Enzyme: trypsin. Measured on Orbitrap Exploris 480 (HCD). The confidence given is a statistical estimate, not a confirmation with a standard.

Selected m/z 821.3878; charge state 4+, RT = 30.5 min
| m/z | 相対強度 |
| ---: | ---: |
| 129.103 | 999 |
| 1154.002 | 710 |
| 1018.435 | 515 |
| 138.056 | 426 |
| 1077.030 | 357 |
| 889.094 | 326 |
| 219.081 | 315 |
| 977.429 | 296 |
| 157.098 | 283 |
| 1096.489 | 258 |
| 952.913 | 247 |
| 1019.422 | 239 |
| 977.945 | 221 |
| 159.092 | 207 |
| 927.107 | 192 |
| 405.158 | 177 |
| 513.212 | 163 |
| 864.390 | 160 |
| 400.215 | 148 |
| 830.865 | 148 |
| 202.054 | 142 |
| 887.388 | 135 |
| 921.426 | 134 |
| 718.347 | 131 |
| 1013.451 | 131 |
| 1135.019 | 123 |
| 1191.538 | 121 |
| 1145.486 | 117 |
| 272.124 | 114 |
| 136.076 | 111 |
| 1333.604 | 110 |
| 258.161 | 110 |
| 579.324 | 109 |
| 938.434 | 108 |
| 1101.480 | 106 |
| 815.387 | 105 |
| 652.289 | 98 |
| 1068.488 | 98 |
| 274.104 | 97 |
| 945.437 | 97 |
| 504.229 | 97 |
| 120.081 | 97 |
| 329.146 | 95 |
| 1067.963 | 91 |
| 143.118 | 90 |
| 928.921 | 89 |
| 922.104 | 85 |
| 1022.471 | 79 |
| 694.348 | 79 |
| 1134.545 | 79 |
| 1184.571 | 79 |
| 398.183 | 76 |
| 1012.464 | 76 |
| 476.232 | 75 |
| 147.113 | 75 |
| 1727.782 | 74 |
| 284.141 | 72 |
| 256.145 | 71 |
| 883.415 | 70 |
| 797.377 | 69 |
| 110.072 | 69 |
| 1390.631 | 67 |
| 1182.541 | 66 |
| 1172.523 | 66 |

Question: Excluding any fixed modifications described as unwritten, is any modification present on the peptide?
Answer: Yes. What should be reported: oxidation on M2.

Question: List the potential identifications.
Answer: AM(ox)WVNPWNDPSIKPHSYAAYEDDFREK
Probability: 99%

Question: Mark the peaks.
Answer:
ion	m/z
immonium H	110.072
immonium F	120.081
y1-H2O	129.103
immonium Y	136.076
y1	147.113
immonium W	159.092
b2	219.081
NPW internal	398.183
b3	405.158
a4	476.232
b4	504.229
PWND internal	513.212
y4	579.324
y5	694.348
y18+++	718.347
y14++	864.390
y22+++	889.094
y23+++	927.107
y7	938.434
y18-NH3++	1068.488
y18++	1077.030
y8	1101.480
y19++	1134.545
y9	1172.523
y20-H2O++	1182.541
y20++	1191.538
y14	1727.782